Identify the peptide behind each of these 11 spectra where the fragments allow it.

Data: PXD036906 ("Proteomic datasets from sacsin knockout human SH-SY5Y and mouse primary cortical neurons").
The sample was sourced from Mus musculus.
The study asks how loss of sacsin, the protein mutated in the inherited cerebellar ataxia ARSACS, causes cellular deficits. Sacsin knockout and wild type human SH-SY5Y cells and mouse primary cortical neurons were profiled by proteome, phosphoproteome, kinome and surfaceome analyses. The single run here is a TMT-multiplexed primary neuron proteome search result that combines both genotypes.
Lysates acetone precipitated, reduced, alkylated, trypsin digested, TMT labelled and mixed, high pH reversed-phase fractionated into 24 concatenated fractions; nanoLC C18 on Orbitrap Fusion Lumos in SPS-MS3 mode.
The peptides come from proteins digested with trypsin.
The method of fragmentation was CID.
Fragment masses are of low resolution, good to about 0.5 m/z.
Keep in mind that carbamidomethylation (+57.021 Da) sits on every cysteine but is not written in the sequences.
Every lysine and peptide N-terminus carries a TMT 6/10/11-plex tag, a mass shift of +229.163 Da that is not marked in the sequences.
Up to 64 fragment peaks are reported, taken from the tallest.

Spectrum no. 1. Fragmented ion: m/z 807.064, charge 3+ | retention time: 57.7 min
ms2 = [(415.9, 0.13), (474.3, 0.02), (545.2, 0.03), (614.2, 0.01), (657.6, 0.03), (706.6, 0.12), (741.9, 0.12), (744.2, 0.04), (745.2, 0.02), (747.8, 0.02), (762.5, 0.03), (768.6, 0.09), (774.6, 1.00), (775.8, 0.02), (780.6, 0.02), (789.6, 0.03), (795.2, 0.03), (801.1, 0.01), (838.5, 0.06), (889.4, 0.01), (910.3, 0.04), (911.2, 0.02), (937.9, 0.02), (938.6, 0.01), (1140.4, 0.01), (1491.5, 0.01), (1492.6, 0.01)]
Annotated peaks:
ion	m/z
prec-H3PO4+++	774.6
y3++	415.9
y8++	706.6
y10++	838.5
b8-H3PO4	910.3
b6	744.2
b3	545.2
b8-H3PO4 isotope	911.2
b6 isotope	745.2
b13-H3PO4	1491.5
b13-H3PO4 isotope	1492.6
Leading candidate: AEDGAAPS[Phospho]PSSET[Phospho]PKK, probability 0.65 / AEDGAAPS[Phospho]PSS[Phospho]ETPKK, probability 0.20 / AEDGAAPS[Phospho]PS[Phospho]SETPKK, probability 0.05
From protein: Myristoylated alanine-rich C-kinase substrate (Marcks, P26645)
Location: 131-146

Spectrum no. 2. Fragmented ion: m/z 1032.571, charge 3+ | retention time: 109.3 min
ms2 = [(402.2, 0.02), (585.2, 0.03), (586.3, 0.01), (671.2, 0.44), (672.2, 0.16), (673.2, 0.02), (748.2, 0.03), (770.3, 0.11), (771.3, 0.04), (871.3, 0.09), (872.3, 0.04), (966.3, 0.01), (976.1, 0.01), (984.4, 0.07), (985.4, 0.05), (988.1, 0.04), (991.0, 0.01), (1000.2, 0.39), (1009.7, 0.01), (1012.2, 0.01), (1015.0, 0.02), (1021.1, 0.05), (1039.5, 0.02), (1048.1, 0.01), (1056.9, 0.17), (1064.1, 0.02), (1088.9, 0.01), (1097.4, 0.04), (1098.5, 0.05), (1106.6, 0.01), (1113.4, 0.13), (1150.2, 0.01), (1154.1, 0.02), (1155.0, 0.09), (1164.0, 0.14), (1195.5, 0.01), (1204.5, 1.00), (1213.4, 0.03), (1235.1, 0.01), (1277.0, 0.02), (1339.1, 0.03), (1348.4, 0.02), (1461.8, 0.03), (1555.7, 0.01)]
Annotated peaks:
ion	m/z
b20-H2O++	1204.5
y6	671.2
b16++	1000.2
b17++	1056.9
y6 isotope	672.2
b19++	1164.0
b18++	1113.4
y7	770.3
b19-H2O++ or b19-NH3++	1155.0
y8	871.3
y9	984.4
y9 isotope	985.4
y7 isotope	771.3
y8 isotope	872.3
b3	585.2
b4	748.2
y3	402.2
b12	1555.7
b3 isotope	586.3
Leading candidate: LLEYPGPWGELATDNIILTVPTANLR, probability 0.90
Formula: C140[13C]4H228N33[15N]O41
From protein: TRPM8 channel-associated factor 1 (Tcaf1, Q8BNE1)
Location: 654-679

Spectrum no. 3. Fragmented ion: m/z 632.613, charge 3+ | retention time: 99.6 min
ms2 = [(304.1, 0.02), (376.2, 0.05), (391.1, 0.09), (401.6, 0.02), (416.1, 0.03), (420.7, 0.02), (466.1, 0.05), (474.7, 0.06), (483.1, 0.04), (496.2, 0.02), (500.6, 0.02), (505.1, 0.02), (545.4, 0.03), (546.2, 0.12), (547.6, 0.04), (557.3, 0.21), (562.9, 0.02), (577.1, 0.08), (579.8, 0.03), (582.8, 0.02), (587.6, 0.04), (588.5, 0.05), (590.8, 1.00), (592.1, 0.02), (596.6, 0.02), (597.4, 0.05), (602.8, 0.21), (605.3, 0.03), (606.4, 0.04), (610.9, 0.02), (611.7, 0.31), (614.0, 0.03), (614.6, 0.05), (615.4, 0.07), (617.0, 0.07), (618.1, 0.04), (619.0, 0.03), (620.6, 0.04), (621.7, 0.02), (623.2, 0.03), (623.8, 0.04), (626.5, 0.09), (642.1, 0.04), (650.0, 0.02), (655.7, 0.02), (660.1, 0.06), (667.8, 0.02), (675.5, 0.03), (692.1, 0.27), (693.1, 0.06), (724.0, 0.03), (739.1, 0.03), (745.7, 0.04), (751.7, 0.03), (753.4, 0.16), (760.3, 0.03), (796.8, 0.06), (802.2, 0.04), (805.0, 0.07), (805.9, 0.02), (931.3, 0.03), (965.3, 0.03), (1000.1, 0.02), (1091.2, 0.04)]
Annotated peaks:
ion	m/z
y5 or y10++	692.1
b7++	602.8
b9++	753.4
b6++	546.2
y3	391.1
prec-H2O+++	626.5
y4	577.1
b6	1091.2
b4	802.2
b3	642.1
y7++	483.1
y8++	547.6
b1	416.1
b5	931.3
y7	965.3
y2	304.1
Leading candidate: WPECECIDWSER, probability 0.99
Formula: C79[13C]4H119N20[15N]O26S2
From protein: Transmembrane protein 50B (Tmem50b, Q9D1X9)
Location: 10-21

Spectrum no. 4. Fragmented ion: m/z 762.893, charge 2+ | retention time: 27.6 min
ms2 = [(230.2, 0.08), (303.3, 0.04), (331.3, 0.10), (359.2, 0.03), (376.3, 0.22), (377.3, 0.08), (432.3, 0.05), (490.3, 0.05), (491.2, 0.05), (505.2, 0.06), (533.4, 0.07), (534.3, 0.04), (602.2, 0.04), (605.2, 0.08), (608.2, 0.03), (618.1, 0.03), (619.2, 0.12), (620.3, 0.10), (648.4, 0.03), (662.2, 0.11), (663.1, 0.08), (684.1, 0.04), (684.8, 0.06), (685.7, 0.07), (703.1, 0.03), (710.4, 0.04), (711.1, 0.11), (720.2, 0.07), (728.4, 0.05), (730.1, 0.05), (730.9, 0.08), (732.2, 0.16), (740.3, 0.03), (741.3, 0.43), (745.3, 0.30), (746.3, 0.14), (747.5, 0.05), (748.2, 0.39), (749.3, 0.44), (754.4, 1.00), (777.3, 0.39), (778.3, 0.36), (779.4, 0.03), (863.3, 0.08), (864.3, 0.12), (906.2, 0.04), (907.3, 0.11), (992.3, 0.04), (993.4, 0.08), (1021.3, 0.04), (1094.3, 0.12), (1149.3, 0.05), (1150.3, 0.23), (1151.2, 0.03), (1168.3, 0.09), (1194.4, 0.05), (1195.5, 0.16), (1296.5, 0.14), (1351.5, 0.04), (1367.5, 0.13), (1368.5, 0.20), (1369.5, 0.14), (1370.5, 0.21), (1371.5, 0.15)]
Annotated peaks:
ion	m/z
y4	748.2
b5	777.3
y1	376.3
y3	619.2
b4	662.2
b1	331.3
y5	863.3
b3	533.4
b8	1149.3
y8	1194.4
b6	906.2
y3-NH3	602.2
a1	303.3
y1-NH3	359.2
Leading candidate: TTTEDENEK, probability 0.99
Formula: C57[13C]8H107N13[15N]2O26
From protein: Microtubule cross-linking factor 3 (Mtcl3, Q6NZL0)
Location: 461-469

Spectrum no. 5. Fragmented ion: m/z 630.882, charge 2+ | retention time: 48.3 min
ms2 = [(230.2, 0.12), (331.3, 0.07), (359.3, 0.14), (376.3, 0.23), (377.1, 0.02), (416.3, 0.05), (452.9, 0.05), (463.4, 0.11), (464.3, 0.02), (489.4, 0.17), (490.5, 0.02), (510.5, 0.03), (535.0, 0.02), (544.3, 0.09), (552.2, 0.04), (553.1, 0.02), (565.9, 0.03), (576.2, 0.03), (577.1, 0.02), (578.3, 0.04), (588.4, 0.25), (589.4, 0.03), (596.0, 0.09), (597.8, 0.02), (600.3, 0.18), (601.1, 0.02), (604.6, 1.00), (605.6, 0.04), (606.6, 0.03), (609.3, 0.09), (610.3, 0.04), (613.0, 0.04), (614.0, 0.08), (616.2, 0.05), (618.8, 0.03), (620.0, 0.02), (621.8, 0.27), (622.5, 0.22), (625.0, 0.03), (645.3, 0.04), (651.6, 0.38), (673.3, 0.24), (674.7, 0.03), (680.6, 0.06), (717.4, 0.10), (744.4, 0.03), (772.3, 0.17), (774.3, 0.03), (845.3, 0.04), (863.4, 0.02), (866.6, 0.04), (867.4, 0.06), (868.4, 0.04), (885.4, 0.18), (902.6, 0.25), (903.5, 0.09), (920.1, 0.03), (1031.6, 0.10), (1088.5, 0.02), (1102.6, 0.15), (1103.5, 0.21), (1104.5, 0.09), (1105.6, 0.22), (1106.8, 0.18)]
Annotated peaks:
ion	m/z
prec-H2O++	621.8
y3	588.4
y6	902.6
b4	673.3
y1	376.3
b5	772.3
y2	489.4
b1 or y4++	359.3
y4	717.4
b3	544.3
y6 isotope	903.5
a1	331.3
b6-H2O	867.4
b2	416.3
a4	645.3
b6-H2O isotope	868.4
y3 isotope	589.4
a5	744.4
y2 isotope	490.5
y1 isotope	377.1
Leading candidate: EGQEVLK, probability 0.99
Formula: C50[13C]8H99N11[15N]2O17
From protein: Superkiller complex protein 3 (Skic3, F8VPK0)
Location: 748-754

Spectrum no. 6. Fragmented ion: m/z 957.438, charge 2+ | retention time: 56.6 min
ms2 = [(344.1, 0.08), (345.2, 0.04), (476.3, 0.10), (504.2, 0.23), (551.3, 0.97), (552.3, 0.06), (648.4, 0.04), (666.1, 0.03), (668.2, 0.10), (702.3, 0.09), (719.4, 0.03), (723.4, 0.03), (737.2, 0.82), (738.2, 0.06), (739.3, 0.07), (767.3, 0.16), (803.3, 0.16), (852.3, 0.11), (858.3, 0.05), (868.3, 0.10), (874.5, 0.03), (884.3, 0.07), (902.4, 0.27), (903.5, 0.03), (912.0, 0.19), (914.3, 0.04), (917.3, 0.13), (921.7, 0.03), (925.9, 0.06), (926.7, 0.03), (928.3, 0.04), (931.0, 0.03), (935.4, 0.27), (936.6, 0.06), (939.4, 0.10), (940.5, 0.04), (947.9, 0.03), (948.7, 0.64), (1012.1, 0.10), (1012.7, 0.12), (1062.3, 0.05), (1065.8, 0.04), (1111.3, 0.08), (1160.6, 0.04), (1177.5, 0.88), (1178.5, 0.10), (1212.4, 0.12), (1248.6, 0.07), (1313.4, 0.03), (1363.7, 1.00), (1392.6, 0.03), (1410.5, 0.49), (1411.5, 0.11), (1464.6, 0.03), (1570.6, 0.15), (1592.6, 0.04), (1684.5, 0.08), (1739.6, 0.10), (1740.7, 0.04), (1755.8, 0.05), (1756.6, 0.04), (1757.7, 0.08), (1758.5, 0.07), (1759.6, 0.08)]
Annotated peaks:
ion	m/z
b10	1363.7
y4	551.3
b8	1177.5
y6	737.2
prec-H2O++	948.7
y12	1410.5
b6	902.4
b2	504.2
b5	803.3
y13	1570.6
y10	1212.4
y12 isotope	1411.5
y7	852.3
a2	476.3
b13	1739.6
b8 isotope	1178.5
b4	702.3
b1	344.1
y9	1111.3
b9	1248.6
b6-H2O	884.3
y4 isotope	552.3
y6 isotope	738.2
b7	1062.3
b12	1592.6
b13 isotope	1740.7
b8-NH3	1160.6
b11	1464.6
b6 isotope	903.5
y11	1313.4
y12-H2O	1392.6
a6	874.5
y5	666.1
y6-H2O	719.4
Leading candidate: NCPTTVCDADTQFR, probability 0.99
Formula: C75[13C]4H125N22[15N]O28S2
From protein: Sortilin-related receptor (Sorl1, O88307)
Location: 1111-1124

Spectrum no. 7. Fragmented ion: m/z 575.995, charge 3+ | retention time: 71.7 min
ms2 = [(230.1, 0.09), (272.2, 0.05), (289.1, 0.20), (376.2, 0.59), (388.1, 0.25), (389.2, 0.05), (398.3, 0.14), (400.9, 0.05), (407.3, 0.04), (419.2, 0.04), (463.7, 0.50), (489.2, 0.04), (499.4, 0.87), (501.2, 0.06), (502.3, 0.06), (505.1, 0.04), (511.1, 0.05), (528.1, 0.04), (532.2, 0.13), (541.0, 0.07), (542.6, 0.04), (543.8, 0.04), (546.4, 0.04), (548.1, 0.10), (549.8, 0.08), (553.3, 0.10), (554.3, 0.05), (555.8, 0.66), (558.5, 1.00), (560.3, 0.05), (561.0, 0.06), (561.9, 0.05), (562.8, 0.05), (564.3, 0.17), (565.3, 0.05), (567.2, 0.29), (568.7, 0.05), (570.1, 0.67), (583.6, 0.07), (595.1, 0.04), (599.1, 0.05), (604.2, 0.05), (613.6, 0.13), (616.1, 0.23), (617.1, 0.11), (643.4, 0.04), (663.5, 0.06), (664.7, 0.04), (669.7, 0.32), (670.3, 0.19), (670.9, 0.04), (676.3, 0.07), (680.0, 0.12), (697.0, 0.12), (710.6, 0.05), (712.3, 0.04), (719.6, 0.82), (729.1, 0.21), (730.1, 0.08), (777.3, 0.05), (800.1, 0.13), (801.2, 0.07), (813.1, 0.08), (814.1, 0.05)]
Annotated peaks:
ion	m/z
b8++	499.4
b12++	719.6
prec-H2O+++	570.1
b9++	555.8
b7++	463.7
b11++	669.7
y3	388.1
y5	616.1
y6	729.1
y2	289.1
b10++	613.6
y7	800.1
y5 isotope	617.1
y6 isotope	730.1
y7 isotope	801.2
y4	501.2
y3 isotope	389.2
Leading candidate: AEQPSALALDLVNR, probability 0.99
Formula: C72[13C]4H129N20[15N]O24
From protein: Low-density lipoprotein receptor-related protein 1B (Lrp1b, Q9JI18)
Location: 369-382

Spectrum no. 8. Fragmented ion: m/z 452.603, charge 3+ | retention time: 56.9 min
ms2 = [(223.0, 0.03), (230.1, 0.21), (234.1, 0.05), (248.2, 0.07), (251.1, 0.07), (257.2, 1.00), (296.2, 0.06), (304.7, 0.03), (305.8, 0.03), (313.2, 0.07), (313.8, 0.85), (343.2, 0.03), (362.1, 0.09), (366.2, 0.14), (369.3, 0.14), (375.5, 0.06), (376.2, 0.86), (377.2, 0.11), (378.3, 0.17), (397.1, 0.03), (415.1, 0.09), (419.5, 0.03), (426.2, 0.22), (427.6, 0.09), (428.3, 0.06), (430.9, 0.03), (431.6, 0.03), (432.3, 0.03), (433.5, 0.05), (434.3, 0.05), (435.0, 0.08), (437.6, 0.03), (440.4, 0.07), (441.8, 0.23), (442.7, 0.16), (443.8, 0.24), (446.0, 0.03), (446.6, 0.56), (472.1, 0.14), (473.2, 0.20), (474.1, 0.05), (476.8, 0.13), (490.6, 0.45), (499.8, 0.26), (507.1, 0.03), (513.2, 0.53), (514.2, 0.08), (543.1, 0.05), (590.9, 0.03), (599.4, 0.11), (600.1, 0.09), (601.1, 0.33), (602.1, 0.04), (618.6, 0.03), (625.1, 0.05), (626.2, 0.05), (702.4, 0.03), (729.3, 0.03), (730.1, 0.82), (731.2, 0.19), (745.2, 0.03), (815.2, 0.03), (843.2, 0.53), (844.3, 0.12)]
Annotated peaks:
ion	m/z
y2++	257.2
y1	376.2
y3++	313.8
b4	730.1
prec-H2O+++	446.6
y2	513.2
b5	843.2
b6++	490.6
b3	601.1
b4 isotope	731.2
y4++	378.3
y4-H2O++	369.3
b2	472.1
b5 isotope	844.3
y1 isotope	377.2
y2 isotope	514.2
b3 isotope	602.1
b1	343.2
y6++	507.1
Leading candidate: LEEELHK, probability 0.95
Formula: C55[13C]8H104N12[15N]2O18
From protein: GRIP and coiled-coil domain-containing protein 1 (Gcc1, Q9D4H2)
Location: 581-587

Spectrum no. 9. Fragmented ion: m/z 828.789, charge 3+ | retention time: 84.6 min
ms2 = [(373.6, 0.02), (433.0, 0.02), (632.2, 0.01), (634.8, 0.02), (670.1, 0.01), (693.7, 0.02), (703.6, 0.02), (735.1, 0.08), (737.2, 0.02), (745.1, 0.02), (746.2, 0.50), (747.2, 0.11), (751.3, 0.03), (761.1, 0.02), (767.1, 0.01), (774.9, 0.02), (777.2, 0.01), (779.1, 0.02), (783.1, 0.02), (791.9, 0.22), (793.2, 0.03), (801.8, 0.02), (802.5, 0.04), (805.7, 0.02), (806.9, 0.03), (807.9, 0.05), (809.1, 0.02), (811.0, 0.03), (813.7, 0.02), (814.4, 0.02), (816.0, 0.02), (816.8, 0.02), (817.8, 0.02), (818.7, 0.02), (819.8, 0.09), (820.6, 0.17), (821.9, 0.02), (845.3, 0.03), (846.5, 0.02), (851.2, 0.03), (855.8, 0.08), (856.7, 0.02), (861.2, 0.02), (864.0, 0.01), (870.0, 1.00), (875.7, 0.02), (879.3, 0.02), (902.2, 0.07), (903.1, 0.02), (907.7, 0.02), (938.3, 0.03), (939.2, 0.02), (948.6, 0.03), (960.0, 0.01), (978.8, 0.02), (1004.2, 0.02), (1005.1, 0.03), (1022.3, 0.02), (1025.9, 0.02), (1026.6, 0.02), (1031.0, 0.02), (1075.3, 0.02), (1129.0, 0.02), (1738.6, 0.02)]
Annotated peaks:
ion	m/z
b13++	870.0
y5	746.2
b11++	791.9
b12++	820.6
y5 isotope	747.2
b10++	735.1
y7	902.2
y13++	811.0
y6	845.3
y13-H2O++	801.8
y5++	373.6
y7 isotope	903.1
Leading candidate: WITHPLFSEELGVPTDGK, probability 0.90
Formula: C110[13C]8H180N24[15N]2O32
From protein: tRNA pseudouridine synthase Pus10 (Pus10, Q9D3U0)
Location: 186-203

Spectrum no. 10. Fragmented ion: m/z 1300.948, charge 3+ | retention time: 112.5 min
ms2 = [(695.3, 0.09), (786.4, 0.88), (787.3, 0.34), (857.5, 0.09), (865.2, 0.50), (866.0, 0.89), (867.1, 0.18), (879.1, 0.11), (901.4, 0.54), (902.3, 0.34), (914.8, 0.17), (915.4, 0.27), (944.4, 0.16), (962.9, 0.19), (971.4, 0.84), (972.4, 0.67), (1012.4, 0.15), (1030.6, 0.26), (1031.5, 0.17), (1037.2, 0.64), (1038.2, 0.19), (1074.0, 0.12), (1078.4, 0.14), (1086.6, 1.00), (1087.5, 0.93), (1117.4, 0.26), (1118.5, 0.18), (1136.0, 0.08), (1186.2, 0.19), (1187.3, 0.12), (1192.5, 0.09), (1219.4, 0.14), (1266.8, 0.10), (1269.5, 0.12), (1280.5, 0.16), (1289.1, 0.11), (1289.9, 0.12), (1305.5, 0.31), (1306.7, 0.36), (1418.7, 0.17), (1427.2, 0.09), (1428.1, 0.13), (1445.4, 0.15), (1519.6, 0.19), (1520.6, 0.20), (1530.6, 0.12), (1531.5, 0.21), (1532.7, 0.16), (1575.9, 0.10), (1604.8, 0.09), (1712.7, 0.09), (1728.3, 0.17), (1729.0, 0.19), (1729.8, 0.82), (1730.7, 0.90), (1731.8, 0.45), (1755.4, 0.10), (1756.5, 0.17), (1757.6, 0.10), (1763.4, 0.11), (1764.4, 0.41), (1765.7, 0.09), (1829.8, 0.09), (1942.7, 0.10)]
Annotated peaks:
ion	m/z
b17++	1086.6
y14 isotope	1730.7
y5	786.4
b15++	971.4
y14	1729.8
b16++	1037.2
y6	901.4
y6 isotope	902.3
y5 isotope	787.3
y10	1305.5
y15++	915.4
y8	1117.4
y12 isotope	1520.6
y12	1519.6
y19++	1186.2
y8 isotope	1118.5
y11	1418.7
y24++	1445.4
b7	1012.4
b12	1530.6
y17++	1074.0
b30++	1763.4
b4	695.3
b24-H2O++	1427.2
Leading candidate: FCASGPYGGEDCPQWMVPITISTSEDPNQAK, probability 0.90
Formula: C164[13C]8H260N40[15N]2O55S3
From protein: Puromycin-sensitive aminopeptidase (Npepps, Q11011)
Location: 527-557

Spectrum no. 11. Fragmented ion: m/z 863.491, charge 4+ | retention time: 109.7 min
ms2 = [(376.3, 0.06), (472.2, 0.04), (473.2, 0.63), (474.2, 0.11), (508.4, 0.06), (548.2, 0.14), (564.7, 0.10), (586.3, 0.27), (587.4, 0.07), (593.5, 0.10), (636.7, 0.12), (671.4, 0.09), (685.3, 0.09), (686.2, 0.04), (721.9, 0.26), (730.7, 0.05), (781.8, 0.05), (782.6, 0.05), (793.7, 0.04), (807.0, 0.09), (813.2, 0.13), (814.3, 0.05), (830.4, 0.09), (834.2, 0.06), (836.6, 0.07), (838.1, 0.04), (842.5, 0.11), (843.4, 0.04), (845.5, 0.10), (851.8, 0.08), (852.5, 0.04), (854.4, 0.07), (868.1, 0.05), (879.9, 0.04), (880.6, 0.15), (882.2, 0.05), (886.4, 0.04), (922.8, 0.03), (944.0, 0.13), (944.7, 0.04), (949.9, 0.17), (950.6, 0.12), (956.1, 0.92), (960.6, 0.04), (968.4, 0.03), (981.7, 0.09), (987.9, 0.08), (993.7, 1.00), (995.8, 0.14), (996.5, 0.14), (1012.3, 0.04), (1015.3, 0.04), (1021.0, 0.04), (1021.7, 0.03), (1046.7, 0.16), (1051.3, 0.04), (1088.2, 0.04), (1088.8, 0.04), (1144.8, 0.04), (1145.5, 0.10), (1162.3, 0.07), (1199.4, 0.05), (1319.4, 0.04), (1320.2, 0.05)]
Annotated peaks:
ion	m/z
y2 or b2	473.2
y3	586.3
y17++	1046.7
y16++	995.8
b11++	636.7
b9++	564.7
b10++	593.5
y4	685.3
y20++	1162.3
y3 isotope	587.4
y1	376.3
b18++	1021.0
y4 isotope	686.2
Leading candidate: NEGVSSVLLGSSTPEQLIENLGAIQVLPK, probability 0.90
Formula: C147[13C]8H262N36[15N]2O49
From protein: Voltage-gated potassium channel subunit beta-1 (Kcnab1, P63143)
Location: 348-376